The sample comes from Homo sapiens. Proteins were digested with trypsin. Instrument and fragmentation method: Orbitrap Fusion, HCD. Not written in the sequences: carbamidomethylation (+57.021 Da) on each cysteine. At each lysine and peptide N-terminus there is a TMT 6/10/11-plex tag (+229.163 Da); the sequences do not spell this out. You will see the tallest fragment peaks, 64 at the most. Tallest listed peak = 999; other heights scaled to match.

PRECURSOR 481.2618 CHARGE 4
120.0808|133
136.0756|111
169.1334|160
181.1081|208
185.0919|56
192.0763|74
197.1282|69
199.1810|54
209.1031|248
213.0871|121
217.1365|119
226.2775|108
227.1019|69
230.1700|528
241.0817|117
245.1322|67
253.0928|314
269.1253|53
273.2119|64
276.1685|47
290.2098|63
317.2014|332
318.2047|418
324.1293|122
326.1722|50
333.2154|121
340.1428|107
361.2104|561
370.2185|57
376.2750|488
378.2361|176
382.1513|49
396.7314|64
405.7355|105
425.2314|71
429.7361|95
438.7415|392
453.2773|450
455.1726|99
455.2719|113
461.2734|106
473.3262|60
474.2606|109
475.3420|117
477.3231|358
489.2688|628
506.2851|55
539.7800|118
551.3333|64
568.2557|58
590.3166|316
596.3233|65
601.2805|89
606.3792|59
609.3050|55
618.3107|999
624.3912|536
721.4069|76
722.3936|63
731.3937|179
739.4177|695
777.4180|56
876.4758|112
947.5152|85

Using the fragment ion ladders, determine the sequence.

Precursor at m/z 481.2618 and 4+, hence neutral mass 1921.018 Da.

y fragments, read from the C-terminus, starting with one water and one proton (19.018):
y1 376.2750: +357.2572 = K(+229.16)
y2 477.3231: +101.0481 = T
y3 624.3912: +147.0681 = F
y4 739.4177: +115.0265 = D
y5 876.4758: +137.0581 = H
y6 947.5152: +71.0394 = A
Subtract the last y ion from the whole peptide (MH+): 974.51 = an unread stretch

b series, N-terminal end first, starting from the mass of a proton (1.007):
b1 361.2104: +360.2031 = M with the terminal +229.16
b2 489.2688: +128.0584 = Q
b3 618.3107: +129.0419 = E
b4 731.3937: +113.0830 = L/I

Across the two ladders, b 731.3937 to the complement of y 947.5152: 244.12 = a gap that fits F + P, or L/I + M (order open)

Sequence with mass gaps: MQEL<gap 244.12>AHDFTK. Each L may be isoleucine.

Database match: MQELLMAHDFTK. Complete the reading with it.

244.12 = LM (calculated 244.125)
Total: 1921.021 Da calculated, 1921.018 Da from the precursor.

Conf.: 0.99
Ions assigned: Imm-F at 120.08 | internal AH-CO at 181.11 | internal AH at 209.10 | internal LM-CO at 217.14 | whole tag at 230.17 | internal LM at 245.13 | internal HD at 253.09 | internal AHD at 324.13 | a1 at 333.22 | internal MAH at 340.14 | b1 at 361.21 | y1 at 376.28 | y5-H2O++ at 429.74 | y5++ at 438.74 | internal MAHD at 455.17 | a2 at 461.27 | y6++ at 474.26 | y2 at 477.32 | b2 at 489.27 | y7++ at 539.78 | a3 at 590.32 | y8++ at 596.32 | b3-NH3 at 601.28 | y3-H2O at 606.38 | b3 at 618.31 | y3 at 624.39 | y4-H2O at 721.41 | y4-NH3 at 722.39 | b4 at 731.39 | y4 at 739.42 | y5 at 876.48 | y6 at 947.52